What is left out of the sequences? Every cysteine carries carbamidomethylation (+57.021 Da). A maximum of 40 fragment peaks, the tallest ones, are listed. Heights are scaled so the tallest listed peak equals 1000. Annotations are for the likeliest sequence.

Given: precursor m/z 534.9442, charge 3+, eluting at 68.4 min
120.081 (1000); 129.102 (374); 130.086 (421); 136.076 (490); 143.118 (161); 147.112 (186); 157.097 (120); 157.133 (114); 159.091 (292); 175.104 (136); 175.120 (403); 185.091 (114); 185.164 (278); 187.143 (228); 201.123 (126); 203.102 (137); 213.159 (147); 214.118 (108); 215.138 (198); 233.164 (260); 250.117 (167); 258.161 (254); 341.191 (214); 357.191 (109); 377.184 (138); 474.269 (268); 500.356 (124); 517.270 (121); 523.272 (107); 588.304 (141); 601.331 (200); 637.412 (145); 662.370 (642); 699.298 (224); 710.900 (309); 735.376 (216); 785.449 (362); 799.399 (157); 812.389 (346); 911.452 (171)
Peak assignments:
147.112 → y1
341.191 → y3
699.298 → y6
812.389 → y7
911.452 → y8
203.102 → b2
129.102 → y1-H2O
130.086 → y1-NH3
185.091 → b2-H2O
175.104 → a2
136.076 → imm(Y)
Suggested sequence: TTLVNYVLNEDHGK
P(correct): 0.90
Other contenders: -
PTMs: none
Monoisotopic mass: 1601.8049 Da
Precursor error: +3.6 ppm
Explained intensity: 29%
Bond coverage: 6 of 13
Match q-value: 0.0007
Protein: CobW/HypB/UreG nucleotide-binding domain-containing protein (PANT1444_LOCUS3767, A0A7S0HD81)
Location: 130-143
Protein's organism: Phaeocystis antarctica
Observed mass: 1601.811 Da
Order not fixed by the main ion series: L3-Y6, N9-D11, H12-G13

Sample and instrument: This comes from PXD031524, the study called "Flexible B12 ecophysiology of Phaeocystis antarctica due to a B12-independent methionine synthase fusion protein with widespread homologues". Source species: Phaeocystis antarctica. The digesting enzyme was trypsin. The peptides were measured on Q Exactive.